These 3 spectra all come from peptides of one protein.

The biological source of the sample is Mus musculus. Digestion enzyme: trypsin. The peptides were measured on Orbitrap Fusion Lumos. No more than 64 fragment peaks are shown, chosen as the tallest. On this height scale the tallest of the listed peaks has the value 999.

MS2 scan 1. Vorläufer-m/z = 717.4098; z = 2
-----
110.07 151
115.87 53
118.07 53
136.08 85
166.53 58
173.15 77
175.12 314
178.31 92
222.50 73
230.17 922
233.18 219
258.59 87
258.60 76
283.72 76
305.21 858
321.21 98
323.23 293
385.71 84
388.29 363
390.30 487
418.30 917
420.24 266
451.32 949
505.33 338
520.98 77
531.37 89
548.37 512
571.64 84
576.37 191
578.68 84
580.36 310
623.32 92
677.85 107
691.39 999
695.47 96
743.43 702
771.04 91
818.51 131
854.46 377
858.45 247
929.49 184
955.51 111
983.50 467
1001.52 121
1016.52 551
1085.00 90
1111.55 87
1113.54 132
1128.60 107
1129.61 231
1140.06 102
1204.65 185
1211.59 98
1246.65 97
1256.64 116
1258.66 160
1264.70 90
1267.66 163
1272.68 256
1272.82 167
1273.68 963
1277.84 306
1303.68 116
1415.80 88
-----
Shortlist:
- (+304.21)-LSADYEK(+304.21)	near certain
Identified fragments: 136.08 [imm(Y)], 305.21 [cleaved tag], 390.30 [a1], 418.30 [b1], 451.32 [y1], 505.33 [b2], 548.37 [a3], 576.37 [b3], 580.36 [y2], 691.39 [b4], 743.43 [y3], 854.46 [b5], 858.45 [y4], 929.49 [y5], 955.51 [a6], 983.50 [b6], 1016.52 [y6]

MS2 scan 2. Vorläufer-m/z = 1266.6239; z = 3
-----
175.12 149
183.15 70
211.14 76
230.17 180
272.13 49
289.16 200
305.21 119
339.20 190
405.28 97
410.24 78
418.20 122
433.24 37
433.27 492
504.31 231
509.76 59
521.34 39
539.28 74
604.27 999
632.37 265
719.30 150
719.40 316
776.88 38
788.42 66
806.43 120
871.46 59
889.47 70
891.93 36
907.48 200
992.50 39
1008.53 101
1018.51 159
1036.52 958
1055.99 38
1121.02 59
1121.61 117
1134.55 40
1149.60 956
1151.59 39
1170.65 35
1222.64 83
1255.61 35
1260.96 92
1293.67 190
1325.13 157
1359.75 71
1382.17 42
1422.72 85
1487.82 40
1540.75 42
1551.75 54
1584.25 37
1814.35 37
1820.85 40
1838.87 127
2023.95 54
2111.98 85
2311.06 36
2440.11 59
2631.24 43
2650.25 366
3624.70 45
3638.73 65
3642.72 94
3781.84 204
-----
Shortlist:
- (+304.21)-QAQSSTEIPLQAESGQGTEEEAAK(+304.21)DGEENR	near certain
Identified fragments: 175.12 [y1], 183.15 [internal IP-CO], 211.14 [internal IP], 272.13 [y2-NH3], 289.16 [y2], 305.21 [cleaved tag], 339.20 [internal PLQ], 405.28 [a1], 410.24 [internal PLQA], 418.20 [y3], 433.27 [b1], 504.31 [b2], 539.28 [internal PLQAE], 604.27 [y5], 632.37 [b3], 719.30 [y6], 719.40 [b4], 788.42 [b5-H2O], 806.43 [b5], 889.47 [b6-H2O], 907.48 [b6], 1008.53 [a7], 1018.51 [b7-H2O], 1036.52 [b7], 1055.99 [y17 2+], 1121.61 [a8], 1149.60 [b8], 1151.59 [y7], 1222.64 [y8], 1260.96 [p-NH3 3+], 1293.67 [y9], 1325.13 [y22 2+], 1359.75 [b10], 1422.72 [y10], 1551.75 [y11], 1820.85 [y14-H2O], 1838.87 [y14], 2023.95 [y16], 2311.06 [y19], 2631.24 [y22-H2O]

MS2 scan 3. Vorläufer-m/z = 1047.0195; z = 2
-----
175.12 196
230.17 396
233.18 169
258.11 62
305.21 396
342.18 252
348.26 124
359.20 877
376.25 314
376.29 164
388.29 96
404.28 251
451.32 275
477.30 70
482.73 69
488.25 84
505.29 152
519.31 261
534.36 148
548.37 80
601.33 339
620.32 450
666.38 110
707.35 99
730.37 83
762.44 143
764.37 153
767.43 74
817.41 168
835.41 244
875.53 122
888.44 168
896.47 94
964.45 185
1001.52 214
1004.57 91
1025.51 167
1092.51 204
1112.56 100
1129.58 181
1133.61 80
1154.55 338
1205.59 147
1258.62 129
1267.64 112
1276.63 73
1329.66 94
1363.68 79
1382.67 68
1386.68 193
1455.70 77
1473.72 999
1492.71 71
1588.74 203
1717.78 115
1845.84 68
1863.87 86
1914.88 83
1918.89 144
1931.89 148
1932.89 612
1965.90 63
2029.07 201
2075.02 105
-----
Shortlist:
- (+304.21)-AEDSGAEQLASEIEPSR	near certain
Identified fragments: 175.12 [y1], 258.11 [internal EQ], 305.21 [cleaved tag], 342.18 [y3-NH3], 348.26 [a1], 359.20 [y3], 376.25 [b1], 477.30 [a2], 488.25 [y4], 505.29 [b2], 601.33 [y5], 620.32 [b3], 707.35 [b4], 730.37 [y6], 764.37 [b5], 817.41 [y7], 835.41 [b6], 888.44 [y8], 964.45 [b7], 1001.52 [y9], 1092.51 [b8], 1112.56 [y10-NH3], 1129.58 [y10], 1205.59 [b9], 1258.62 [y11], 1276.63 [b10], 1329.66 [y12], 1386.68 [y13], 1455.70 [y14-H2O], 1473.72 [y14], 1492.71 [b12], 1588.74 [y15], 1717.78 [y16]

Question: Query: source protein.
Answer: A-kinase anchor protein 12 (Akap12, Q9WTQ5).